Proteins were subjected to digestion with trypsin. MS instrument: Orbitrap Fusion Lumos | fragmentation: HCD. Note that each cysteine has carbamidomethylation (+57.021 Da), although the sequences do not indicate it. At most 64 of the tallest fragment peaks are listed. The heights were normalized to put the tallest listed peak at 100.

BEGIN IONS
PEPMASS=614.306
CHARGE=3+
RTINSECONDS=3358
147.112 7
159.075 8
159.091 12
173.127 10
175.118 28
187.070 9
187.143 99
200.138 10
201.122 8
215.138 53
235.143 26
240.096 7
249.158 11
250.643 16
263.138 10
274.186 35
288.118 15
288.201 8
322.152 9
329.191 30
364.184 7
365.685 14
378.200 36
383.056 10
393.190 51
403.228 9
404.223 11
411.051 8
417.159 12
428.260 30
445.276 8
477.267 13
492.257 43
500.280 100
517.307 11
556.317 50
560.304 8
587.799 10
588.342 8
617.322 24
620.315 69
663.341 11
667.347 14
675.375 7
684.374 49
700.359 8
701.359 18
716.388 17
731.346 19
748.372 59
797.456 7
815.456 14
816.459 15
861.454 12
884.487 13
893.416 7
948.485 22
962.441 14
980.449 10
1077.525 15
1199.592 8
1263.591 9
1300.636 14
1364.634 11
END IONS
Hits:
  TLYVTGEESLQQVAM(ox)R	very strong, 99%
Monoisotopic mass: 1839.9037 Da
Bonds covered: 13 of 15
Order not shown by the fragments: T1-L2, G6-E7
Fragment assignments:
* 175.118 = y_1
* 322.152 = y_2
* 393.190 = y_3
* 492.257 = y_4
* 620.315 = y_5
* 748.372 = y_6
* 861.454 = y_7
* 948.485 = y_8
* 1077.525 = y_9
* 1263.591 = y_11
* 1364.634 = y_12
* 215.138 = b_2
* 378.200 = b_3
* 477.267 = b_4
* 893.416 = b_8
* 980.449 = b_9
* 329.191 = y_3-64
* 428.260 = y_4-64
* 556.317 = y_5-64
* 684.374 = y_6-64
* 731.346 = y_6-17
* 797.456 = y_7-64
* 884.487 = y_8-64
* 1199.592 = y_11-64
* 1300.636 = y_12-64
* 560.304 = b_5-18
* 617.322 = b_6-18
* 962.441 = b_9-18
* 187.143 = a_2
* 159.075 = int TG
* 173.127 = int VT-28
* 187.070 = int GE
* 201.122 = int VT
* 235.143 = int YV-28
* 263.138 = int YV
* 288.118 = int TGE
* 364.184 = int YVT
* 417.159 = int TGEE